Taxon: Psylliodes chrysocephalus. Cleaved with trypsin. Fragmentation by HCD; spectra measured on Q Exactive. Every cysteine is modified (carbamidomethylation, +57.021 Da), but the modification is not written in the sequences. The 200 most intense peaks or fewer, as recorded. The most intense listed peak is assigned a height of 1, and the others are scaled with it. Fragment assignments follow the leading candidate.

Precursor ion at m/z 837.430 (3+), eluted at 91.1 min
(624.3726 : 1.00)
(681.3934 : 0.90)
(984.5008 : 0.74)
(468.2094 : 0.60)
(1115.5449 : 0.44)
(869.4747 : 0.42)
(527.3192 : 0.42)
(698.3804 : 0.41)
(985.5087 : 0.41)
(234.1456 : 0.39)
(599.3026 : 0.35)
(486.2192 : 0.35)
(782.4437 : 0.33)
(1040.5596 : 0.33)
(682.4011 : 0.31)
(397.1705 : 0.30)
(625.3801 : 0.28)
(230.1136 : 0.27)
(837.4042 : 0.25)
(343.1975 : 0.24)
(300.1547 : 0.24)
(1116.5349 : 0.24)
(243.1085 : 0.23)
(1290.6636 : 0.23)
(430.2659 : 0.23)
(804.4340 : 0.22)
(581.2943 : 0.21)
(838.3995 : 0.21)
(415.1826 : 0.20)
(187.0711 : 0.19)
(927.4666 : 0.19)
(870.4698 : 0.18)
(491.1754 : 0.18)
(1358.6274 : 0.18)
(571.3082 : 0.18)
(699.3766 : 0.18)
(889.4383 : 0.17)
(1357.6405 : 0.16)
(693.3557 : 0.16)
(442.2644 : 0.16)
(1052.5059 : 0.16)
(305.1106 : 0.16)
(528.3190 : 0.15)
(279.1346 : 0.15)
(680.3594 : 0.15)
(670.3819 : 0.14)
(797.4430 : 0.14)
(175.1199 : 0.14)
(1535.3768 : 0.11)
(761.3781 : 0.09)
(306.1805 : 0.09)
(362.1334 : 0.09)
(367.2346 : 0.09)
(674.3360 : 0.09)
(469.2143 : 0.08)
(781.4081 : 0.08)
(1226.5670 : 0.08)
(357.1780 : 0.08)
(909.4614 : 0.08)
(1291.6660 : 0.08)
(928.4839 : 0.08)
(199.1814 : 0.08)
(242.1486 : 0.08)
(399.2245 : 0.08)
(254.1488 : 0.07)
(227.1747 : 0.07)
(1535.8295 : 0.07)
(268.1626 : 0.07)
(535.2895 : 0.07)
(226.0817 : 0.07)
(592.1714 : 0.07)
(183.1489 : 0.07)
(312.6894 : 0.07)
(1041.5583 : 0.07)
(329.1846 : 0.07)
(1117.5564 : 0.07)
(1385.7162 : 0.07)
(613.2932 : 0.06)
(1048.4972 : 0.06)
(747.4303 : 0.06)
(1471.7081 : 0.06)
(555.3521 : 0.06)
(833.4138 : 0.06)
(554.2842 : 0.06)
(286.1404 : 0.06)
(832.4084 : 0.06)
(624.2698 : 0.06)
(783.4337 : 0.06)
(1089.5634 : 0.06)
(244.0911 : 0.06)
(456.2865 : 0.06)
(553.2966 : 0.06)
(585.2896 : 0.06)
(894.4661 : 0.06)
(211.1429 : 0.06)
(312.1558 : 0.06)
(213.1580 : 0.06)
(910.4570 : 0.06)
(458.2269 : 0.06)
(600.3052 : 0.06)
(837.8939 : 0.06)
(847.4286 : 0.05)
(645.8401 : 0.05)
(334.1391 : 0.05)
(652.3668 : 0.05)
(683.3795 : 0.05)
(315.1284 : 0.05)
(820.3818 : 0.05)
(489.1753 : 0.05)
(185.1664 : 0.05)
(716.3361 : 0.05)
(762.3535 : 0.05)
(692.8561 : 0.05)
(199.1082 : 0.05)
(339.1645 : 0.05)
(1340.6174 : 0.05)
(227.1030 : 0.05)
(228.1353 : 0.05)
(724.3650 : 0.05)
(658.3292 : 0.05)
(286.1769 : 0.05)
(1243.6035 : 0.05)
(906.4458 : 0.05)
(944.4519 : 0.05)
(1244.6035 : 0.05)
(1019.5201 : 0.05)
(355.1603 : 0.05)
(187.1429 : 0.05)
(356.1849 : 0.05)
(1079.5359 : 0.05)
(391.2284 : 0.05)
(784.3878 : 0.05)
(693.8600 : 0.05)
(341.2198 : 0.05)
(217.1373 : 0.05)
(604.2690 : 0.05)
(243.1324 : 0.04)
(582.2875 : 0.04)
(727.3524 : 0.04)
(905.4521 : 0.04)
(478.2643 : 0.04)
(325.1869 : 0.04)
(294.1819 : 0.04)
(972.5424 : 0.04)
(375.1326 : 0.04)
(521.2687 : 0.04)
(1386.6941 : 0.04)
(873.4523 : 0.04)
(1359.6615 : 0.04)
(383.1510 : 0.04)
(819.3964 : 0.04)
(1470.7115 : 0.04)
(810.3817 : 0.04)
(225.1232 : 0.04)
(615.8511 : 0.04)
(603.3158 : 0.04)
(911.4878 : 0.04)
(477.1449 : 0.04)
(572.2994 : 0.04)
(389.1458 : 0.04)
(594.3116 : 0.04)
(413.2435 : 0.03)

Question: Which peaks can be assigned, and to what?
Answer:
234.1456 y2
430.2659 y4
527.3192 y5
624.3726 y6
312.6894 y6^2
681.3934 y7
782.4437 y8
869.4747 y9
984.5008 y10
1115.5449 y11
1243.6035 y12
1357.6405 y13
1470.7115 y14
187.0711 b2
300.1547 b3
415.1826 b4
486.2192 b5
599.3026 b6
698.3804 b7
1040.5596 b10
413.2435 y4-17
1226.5670 y12-17
613.2932 y12-18^2
1340.6174 y13-17
727.3524 y14-17^2
847.4286 y16-18^2
397.1705 b4-18
468.2094 b5-18
581.2943 b6-18
680.3594 b7-18
781.4081 b8-18
909.4614 b9-18
458.2269 a5
571.3082 a6
670.3819 a7
185.1664 int. IV-28
199.1814 int. LL-28
213.1580 int. IV
227.1747 int. LL
228.1353 int. LN
230.1136 int. TQ
242.1486 int. QL
243.1085 int. NQ
286.1404 int. GLD
294.1819 int. PPV
325.1869 int. TQL-18
329.1846 int. VTQ
341.2198 int. LLN
343.1975 int. TQL
357.1780 int. GLDA
375.1326 int. QMD
399.2245 int. DAIV
442.2644 int. IVTQ
478.2643 int. PPPVS
489.1753 int. NQMD
469.2143 b5-18 iso1
528.3190 y5 iso1
600.3052 b6 iso1
625.3801 y6 iso1
682.4011 y7 iso1
910.4570 b9-18 iso1
985.5087 y10 iso1
1041.5583 b10 iso1
1244.6035 y12 iso1
1471.7081 y14 iso1

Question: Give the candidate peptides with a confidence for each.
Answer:
- EGLDAIVTQLLNQMDSTGPPPVSK - secure, 99%